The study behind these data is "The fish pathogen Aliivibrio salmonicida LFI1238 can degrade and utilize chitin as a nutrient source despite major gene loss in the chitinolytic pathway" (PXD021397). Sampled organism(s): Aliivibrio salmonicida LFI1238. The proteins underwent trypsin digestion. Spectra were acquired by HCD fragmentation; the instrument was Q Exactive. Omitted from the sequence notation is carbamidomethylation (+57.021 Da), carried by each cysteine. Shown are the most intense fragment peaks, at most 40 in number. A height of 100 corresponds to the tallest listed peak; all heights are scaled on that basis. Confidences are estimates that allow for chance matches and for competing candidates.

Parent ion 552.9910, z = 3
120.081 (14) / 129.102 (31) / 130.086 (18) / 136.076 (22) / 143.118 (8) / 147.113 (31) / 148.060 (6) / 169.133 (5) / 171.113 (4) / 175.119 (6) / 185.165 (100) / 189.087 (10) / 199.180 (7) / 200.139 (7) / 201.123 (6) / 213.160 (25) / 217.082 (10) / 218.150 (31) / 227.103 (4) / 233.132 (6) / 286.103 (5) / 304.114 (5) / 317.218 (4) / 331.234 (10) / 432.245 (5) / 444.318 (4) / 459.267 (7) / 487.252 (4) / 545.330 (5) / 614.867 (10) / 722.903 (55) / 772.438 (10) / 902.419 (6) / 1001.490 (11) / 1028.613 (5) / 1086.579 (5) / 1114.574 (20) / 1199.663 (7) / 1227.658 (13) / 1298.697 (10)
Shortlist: {"LVSESLAEREVLLAK": 0.99}
Formula: C73H129N19O24 | Calculated monoisotopic mass: 1655.9458 Da | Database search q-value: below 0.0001 | Neutral mass: 1655.951 Da | Residues whose order the peaks leave open: S3-E4, S5-L6, A7-E10
Ions assigned:
120.081 (14) (unknown) / 129.102 (31) (y1-H2O) / 130.086 (18) (y1-NH3) / 136.076 (22) (unknown) / 143.118 (8) (unknown) / 147.113 (31) (y1) / 148.060 (6) (unknown) / 169.133 (5) (unknown) / 171.113 (4) (unknown) / 175.119 (6) (unknown) / 185.165 (100) (a2) / 189.087 (10) (internal SE-CO) / 199.180 (7) (unknown) / 200.139 (7) (y2-H2O) / 201.123 (6) (y2-NH3) / 213.160 (25) (b2) / 217.082 (10) (internal SE) / 218.150 (31) (y2) / 227.103 (4) (unknown) / 233.132 (6) (unknown) / 286.103 (5) (internal SES-H2O) / 304.114 (5) (internal SES) / 317.218 (4) (unknown) / 331.234 (10) (y3) / 432.245 (5) (unknown) / 444.318 (4) (y4) / 459.267 (7) (unknown) / 487.252 (4) (unknown) / 545.330 (5) (unknown) / 614.867 (10) (y11²⁺) / 722.903 (55) (y13²⁺) / 772.438 (10) (y14²⁺) / 902.419 (6) (unknown) / 1001.490 (11) (unknown) / 1028.613 (5) (y9) / 1086.579 (5) (a10) / 1114.574 (20) (b10) / 1199.663 (7) (unknown) / 1227.658 (13) (unknown) / 1298.697 (10) (unknown)